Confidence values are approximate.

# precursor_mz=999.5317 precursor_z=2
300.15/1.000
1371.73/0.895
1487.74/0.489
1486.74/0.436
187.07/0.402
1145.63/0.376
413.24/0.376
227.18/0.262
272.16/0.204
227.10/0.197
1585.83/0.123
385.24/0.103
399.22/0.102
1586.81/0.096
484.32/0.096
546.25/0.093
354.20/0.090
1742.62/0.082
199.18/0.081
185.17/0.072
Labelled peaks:
b3: 300.15
y11: 1371.73
y12 M+1: 1487.74
y12: 1486.74
b2: 187.07
y9: 1145.63
b4: 413.24
int(LL): 227.18
a3: 272.16
int(PE): 227.10
y13: 1585.83
a4: 385.24
int(LL-CO): 199.18
Peptide: GELLVDPEPVLLQEYQR
Certainty: 90%
PTMs: none
Chemical formula: C90H144N22O29
Mass error: +0.9 ppm
Share of listed intensity explained: 89%
Measured neutral mass: 1997.049 Da
Stretches of unproven order: G1-E2, P7-E8, P9-R17

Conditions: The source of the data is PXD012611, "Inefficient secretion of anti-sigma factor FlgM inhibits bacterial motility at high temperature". Organism of origin: Escherichia coli. Conditions of this sample: run type: fraction series; material: cells; pool: peptides of all growth temperatures (37°C and 42°C); extract: high pH reversed-phase peptide fraction. Digest: trypsin. The measurements were made on Q Exactive.